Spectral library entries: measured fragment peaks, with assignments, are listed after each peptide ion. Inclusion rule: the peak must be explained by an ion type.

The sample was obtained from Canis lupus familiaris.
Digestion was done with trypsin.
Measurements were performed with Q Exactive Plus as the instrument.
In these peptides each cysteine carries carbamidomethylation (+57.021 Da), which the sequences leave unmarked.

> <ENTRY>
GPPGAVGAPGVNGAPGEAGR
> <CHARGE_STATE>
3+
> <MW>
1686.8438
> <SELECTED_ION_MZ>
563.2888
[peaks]
(127.087 159) <a2>;(129.102 51) <internal-VG-CO>;(144.077 29) <internal-NG-CO>;(155.081 218) <b2>;(157.097 24) <internal-VG>
(172.072 58) <internal-NG>;(173.092 21) <internal-EA-CO>;(175.119 86) <y1>;(201.087 22) <internal-EA>;(214.118 23) <internal-VN>
(226.118 42) <internal-PGA>;(232.140 20) <y2>;(243.109 24) <internal-NGA>;(252.134 28) <b3>;(254.149 31) <internal-PGV>
(283.140 32) <internal-GAPG>;(303.178 107) <y3>;(309.156 24) <b4>;(323.171 36) <internal-PPGA>;(325.189 19) <internal-PGAV>
(355.161 32) <internal-APGE>;(368.193 77) <internal-PGVN>;(380.194 64) <b5>;(382.207 20) <internal-PGAVG>;(422.239 31) <internal-PPGAV>
(425.212 91) <internal-PGVNG>;(432.220 32) <y4>;(453.244 22) <internal-PGAVGA>;(479.263 102) <b6>;(489.241 174) <y5>
(496.247 21) <internal-PGVNGA>;(536.285 41) <b7>;(586.294 999) <y6>;(607.320 116) <b8>;(657.331 29) <y7>
(714.352 86) <y8>;(761.395 111) <b10>;(828.394 85) <y9>;(860.461 68) <b11>;(1031.528 26) <b13>
(1081.536 23) <y12>
Match probability: 0.99

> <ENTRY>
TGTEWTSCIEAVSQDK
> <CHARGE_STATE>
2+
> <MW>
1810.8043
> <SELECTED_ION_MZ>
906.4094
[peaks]
(129.102 165) <y1-H2O>;(133.043 60) <Imm-C(cam)>;(147.113 116) <y1>;(159.078 284) <b2>;(159.092 270) <Imm-W>
(203.103 82) <internal-TE-CO>;(213.087 198) <internal-TE-H2O>;(216.098 116) <internal-SQ>;(231.097 155) <internal-TE>;(242.114 377) <b3-H2O>
(244.092 64) <internal-QD>;(248.069 77) <internal-SC>;(260.124 165) <b3>;(262.140 175) <y2>;(288.133 76) <internal-WT>
(314.173 50) <internal-IEA>;(331.122 71) <internal-SQD>;(371.157 270) <b4-H2O>;(373.171 115) <y3-NH3>;(389.167 237) <b4>
(474.200 96) <internal-GTEW>;(477.231 999) <y4>;(547.253 106) <a5>;(557.235 143) <b5-H2O>;(575.246 90) <b5>
(576.302 247) <y5>;(647.336 350) <y6>;(676.293 91) <b6>;(776.381 305) <y7>;(889.464 163) <y8>
(1049.493 203) <y9>;(1136.525 479) <y10>;(1219.553 97) <y11-H2O>;(1237.572 591) <y11>;(1423.653 321) <y12>
Match probability: 0.99